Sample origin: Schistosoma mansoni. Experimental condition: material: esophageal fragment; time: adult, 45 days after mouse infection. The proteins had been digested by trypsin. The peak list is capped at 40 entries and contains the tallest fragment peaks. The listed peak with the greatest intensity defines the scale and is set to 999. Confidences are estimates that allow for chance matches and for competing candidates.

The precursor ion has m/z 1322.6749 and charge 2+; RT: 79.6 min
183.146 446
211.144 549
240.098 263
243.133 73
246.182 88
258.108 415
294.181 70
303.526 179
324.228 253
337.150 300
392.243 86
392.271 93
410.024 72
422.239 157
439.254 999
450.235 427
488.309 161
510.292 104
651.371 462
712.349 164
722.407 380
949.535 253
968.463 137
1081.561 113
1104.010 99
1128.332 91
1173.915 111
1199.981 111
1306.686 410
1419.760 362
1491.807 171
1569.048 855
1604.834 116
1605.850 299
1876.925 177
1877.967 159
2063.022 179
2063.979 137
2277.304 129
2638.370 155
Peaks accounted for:
mz,ion
246.182,y2+
488.309,y4+
651.371,y5+
722.407,y6+
949.535,y8+
1306.686,y11+
1419.760,y12+
1604.834,y14+
1877.967,y17+
2063.979,y19+
258.108,b2+
240.098,b2-H2O+
337.150,b3-H2O+
450.235,b4-H2O+
211.144,internal PL
243.133,internal IE
324.228,internal PLL
439.254,internal PLLD
510.292,internal PLLDA
Peptide: EQPLLDASDANAIEEVNLAYEIVK
Certainty: good, 90%
Modifications: none | Elemental formula: C116H186N28O42 | Precursor error: +2.8 ppm | Share of listed intensity explained: 60% | Cleavages seen: 11 of 23 | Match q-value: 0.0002 | Measured neutral mass: 2643.335 Da | Order taken from the database: E1-Q2, P3-L5, D6-A7, S8-A10, N11-A12, E14-V16, N17-L18, E21-I22, V23-K24